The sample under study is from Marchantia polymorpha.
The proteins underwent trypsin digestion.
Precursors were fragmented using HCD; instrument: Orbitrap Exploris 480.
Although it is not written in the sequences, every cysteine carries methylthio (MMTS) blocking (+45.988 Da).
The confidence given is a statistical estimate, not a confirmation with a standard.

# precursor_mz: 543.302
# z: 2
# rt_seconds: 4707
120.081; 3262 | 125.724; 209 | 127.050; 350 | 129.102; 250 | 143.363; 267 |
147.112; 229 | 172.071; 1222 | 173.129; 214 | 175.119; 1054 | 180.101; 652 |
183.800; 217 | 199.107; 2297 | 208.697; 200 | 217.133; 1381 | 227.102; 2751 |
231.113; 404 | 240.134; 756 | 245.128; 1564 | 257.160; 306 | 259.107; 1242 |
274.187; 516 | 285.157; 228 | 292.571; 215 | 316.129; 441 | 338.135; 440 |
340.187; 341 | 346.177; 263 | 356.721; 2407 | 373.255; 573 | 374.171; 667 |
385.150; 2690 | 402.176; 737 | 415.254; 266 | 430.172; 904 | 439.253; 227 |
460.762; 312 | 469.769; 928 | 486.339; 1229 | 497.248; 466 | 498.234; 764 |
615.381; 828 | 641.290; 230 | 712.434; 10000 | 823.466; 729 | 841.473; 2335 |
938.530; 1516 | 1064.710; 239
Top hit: FPEPELVVR
Estimated confidence: 0.99
Next best: nothing close
Formula: C51H80N12O14; Share of listed intensity explained: 72%; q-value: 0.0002; Measured neutral mass: 1084.589 Da; Residues whose order the peaks leave open: none
Annotation: 120.081 -> F immonium | 175.119 -> y1 | 199.107 -> int. PE-CO | 217.133 -> a2 | 227.102 -> int. PE | 245.128 -> b2 | 257.160 -> y2-NH3 | 274.187 -> y2 | 340.187 -> int. PEL | 346.177 -> a3 | 356.721 -> y6++ | 373.255 -> y3 | 374.171 -> b3 | 439.253 -> int. PELV | 460.762 -> y8-H2O++ | 469.769 -> y8++ | 486.339 -> y4 | 615.381 -> y5 | 712.434 -> y6 | 823.466 -> y7-H2O | 841.473 -> y7 | 938.530 -> y8